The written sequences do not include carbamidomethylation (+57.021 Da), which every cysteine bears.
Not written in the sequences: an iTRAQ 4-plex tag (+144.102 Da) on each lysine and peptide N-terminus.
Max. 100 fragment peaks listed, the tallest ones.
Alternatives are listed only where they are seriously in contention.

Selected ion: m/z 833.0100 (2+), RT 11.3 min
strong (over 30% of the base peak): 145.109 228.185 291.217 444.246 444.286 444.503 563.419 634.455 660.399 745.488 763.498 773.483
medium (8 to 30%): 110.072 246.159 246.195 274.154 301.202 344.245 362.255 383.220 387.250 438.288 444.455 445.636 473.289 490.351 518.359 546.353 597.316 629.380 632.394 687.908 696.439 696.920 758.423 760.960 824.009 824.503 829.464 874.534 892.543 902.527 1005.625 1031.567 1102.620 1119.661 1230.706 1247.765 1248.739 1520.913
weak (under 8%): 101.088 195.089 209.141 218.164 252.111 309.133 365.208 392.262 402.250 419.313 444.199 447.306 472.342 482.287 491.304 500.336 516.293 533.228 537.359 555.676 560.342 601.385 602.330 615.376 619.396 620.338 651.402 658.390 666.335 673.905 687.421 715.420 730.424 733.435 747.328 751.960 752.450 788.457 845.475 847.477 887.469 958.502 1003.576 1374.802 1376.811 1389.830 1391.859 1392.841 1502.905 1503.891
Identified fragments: y1 +K (291.217), y2 +K (563.419), y3 +A (634.455), y4 +E (763.498), y5 +E (892.543), y6 +L (1005.625), y7 +N (1119.661), y7^2+ (560.342), y8 +K (1391.859), y8^2+ (696.439), b1 +E (274.154), b2 +K (546.353), b3 +N (660.399), b4 +L (773.483), b5 +E (902.527), b6 +E (1031.567), b6^2+ (516.293), b8 +AK (1374.802), b8^2+ (687.908), y4-H2O (745.488), y5-H2O (874.534), a1 (246.159), a2 (518.359), a6 (1003.576), prec-H2O^2+ (824.009), prec-NH3^2+ (824.503), internal AK (344.245), internal KN (387.250), internal EAK (473.289), internal KNL (500.336), internal EEAK (602.330), internal KNLE (629.380), intact tag (145.109)
Interpretation: EKNLEEAKK, very strong
Chemical formula: C62[13C]12H129N17[15N]4O21 | Calculated mass: 1663.9956 Da | Mass error: +5.9 ppm | Matched intensity: 55% | Bonds covered: 8 of 8 | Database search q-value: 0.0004 | Protein match: Asparagine--tRNA ligase, cytoplasmic (NARS1, O43776) | Organism: Homo sapiens

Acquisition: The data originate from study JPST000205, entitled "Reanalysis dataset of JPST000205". Source organism: Homo sapiens. Quantitative proteomics comparing a metastatic clone of the colorectal cancer cell line HCT116 with its non-metastatic parent clone. Samples were iTRAQ 4-plex labelled (metastatic: 116/117. The sample: strain: HCT116; material: cells; health: colorectal cancer; itraq mix: metastatic clone (116, 117) vs non-metastatic parent clone (114, 115). Proteolytic enzyme: trypsin. These spectra were measured on LTQ Orbitrap Velos.